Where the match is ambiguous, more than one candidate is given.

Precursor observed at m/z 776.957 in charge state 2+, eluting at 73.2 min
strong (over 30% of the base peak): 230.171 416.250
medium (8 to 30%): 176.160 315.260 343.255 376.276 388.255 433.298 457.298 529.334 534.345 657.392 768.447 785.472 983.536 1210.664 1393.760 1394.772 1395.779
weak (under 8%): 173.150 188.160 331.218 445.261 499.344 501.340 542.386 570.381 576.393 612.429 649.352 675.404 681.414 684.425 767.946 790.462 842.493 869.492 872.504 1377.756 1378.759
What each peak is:
230.171: intact tag
315.260: a1
343.255: b1
376.276: y1
433.298: y2
457.298: b2
534.345: y3
542.386: a3
570.381: b3
681.414: y4
684.425: b4
768.447: y5
785.472: b5
869.492: y6
872.504: b6
983.536: y7
1210.664: y9
Candidates, best first:
- [+229.1629]-LNLNTSFTGK[+229.1629]: almost certain, 99%
PTMs: a TMT 6/10/11-plex tag on the N-terminus and a TMT 6/10/11-plex tag on K10; Formula: C64[13C]8H119N15[15N]2O20; Explained intensity: 54%; Bond coverage: 9 of 9; Residues the ladder does not order: none

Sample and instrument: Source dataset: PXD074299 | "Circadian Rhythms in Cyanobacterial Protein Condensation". In terms of species, the sample is from Synechococcus elongatus PCC 7942 = FACHB-805. Recorded for this sample: strain: PCC 7942; time: dusk; extract: soluble supernatant fraction. Protease for the digest: trypsin. Peptides were fragmented with HCD and the spectra were recorded on Orbitrap Fusion Lumos.